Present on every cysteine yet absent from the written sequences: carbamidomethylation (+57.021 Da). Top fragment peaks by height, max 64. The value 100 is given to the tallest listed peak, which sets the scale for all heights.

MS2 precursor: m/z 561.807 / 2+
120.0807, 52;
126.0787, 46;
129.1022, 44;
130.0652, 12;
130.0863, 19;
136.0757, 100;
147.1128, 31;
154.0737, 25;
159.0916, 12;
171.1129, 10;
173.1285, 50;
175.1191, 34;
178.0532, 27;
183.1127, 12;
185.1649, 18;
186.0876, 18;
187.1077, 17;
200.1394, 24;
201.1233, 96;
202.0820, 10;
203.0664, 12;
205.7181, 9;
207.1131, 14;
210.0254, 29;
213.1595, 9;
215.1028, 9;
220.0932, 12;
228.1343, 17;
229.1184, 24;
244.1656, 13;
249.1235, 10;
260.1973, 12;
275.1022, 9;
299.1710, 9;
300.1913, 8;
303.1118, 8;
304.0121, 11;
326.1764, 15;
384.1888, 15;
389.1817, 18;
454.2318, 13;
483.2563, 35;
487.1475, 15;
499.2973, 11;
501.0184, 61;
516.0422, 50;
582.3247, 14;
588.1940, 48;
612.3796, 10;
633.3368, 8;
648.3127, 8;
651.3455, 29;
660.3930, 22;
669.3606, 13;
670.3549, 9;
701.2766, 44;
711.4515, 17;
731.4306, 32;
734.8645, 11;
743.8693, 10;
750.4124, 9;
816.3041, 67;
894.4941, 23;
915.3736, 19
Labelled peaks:
147.1128: y(1) +K
260.1973: y(2) +I
660.3930: y(6)
731.4306: y(7) +A
894.4941: y(8) +Y
229.1184: b(2) +DL
129.1022: y(1)-H2O
130.0863: y(1)-NH3
201.1233: a(2)
136.0757: Y immonium
Potential peptides:
- DLYAAESIIK (prob. 99%)
Modifications: none
Elemental formula: C51H83N11O17
Share of listed intensity explained: 27%
Source protein: D-ribitol-5-phosphate cytidylyltransferase (CRPPA, A4D126)
Neutral mass: 1121.599 Da
Residues whose order the peaks leave open: D1-L2, A5-I8

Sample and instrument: Species of origin: Homo sapiens. Sample details: material: oocyte (single cell); time: metaphase II; treatment: in vitro maturation. Enzymatic digestion was performed using trypsin. MS/MS on Q Exactive HF, fragmentation by HCD.